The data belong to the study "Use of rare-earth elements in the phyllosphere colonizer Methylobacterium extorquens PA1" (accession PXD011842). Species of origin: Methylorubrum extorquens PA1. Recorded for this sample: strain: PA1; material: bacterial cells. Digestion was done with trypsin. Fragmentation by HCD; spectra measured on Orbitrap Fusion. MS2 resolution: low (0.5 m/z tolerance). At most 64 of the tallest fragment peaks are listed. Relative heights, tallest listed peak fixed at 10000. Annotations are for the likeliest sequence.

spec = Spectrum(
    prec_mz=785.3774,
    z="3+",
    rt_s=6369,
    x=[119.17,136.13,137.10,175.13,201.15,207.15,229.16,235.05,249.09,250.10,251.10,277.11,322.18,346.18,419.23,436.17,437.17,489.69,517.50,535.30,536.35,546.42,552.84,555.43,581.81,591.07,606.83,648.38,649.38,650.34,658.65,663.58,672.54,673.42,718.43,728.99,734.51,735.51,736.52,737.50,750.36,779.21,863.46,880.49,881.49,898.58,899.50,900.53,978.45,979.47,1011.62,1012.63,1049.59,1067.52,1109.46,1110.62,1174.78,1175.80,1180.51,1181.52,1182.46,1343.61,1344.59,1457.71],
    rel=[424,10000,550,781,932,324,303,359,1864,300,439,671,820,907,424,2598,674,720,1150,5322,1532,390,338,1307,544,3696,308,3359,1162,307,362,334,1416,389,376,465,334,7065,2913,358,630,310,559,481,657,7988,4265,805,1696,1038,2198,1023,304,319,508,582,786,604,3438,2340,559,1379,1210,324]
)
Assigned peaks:
| m/z | ion |
|---|---|
| 136.13 | immonium Y |
| 175.13 | y1 |
| 201.15 | a2 |
| 229.16 | b2 |
| 322.18 | y2 |
| 419.23 | y3-NH3 |
| 436.17 | y3 |
| 437.17 | y3 13C |
| 489.69 | b8 2+ |
| 535.30 | y4 |
| 536.35 | y4 13C |
| 546.42 | b9-H2O 2+ |
| 555.43 | b9 2+ |
| 581.81 | b10-H2O 2+ |
| 591.07 | b10 2+ |
| 648.38 | y5 |
| 649.38 | y5 13C |
| 672.54 | b11 2+ |
| 718.43 | y6-NH3 |
| 728.99 | b12 2+ |
| 734.51 | b6 |
| 735.51 | y6 |
| 736.52 | y6 13C |
| 863.46 | b7 |
| 880.49 | y7-H2O |
| 881.49 | y7-NH3 |
| 898.58 | y7 |
| 899.50 | y7 13C |
| 978.45 | b8 |
| 979.47 | b8 13C |
| 1011.62 | y8 |
| 1012.63 | y8 13C |
| 1109.46 | b9 |
| 1174.78 | y9 |
| 1175.80 | y9 13C |
| 1180.51 | b10 |
| 1181.52 | b10 13C |
| 1343.61 | b11 |
| 1344.59 | b11 13C |
Best match: DIGRYEEDMAYLYSLVNFR
Posterior probability: 99%
Close rivals: n/a
Modifications: none
Calculated monoisotopic mass: 2353.1049 Da
Explained intensity: 85%
Bond coverage: 14 of 18
Measured neutral mass: 2353.110 Da